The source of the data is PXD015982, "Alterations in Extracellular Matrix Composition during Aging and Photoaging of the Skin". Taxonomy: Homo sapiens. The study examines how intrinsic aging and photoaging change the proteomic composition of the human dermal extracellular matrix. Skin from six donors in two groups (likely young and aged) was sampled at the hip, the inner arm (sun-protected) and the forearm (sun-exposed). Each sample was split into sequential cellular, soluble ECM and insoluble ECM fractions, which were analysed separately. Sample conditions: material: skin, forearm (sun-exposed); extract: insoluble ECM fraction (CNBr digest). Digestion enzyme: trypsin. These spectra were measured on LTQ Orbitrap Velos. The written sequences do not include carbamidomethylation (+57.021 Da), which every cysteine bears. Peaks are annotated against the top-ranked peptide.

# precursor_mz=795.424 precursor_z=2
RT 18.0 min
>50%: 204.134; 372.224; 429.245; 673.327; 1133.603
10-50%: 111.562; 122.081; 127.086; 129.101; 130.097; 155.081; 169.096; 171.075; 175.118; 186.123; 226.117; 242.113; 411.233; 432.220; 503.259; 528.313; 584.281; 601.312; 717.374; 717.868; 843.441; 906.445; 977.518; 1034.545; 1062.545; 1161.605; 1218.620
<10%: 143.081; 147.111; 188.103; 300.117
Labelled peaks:
y1: 147.111
y2: 204.134
y4: 372.224
y5: 429.245
y6: 528.313
b13: 1161.605
b14: 1218.620
y1-H2O: 129.101
y2-H2O: 186.123
a13: 1133.603
GPA internal: 226.117
P(ox)GA internal: 242.113
Call: AGERGVPGPP(ox)GAVGPAGK [speculative]; AGERGVP(ox)GPPGAVGPAGK [speculative]
The site of the modification is ambiguous.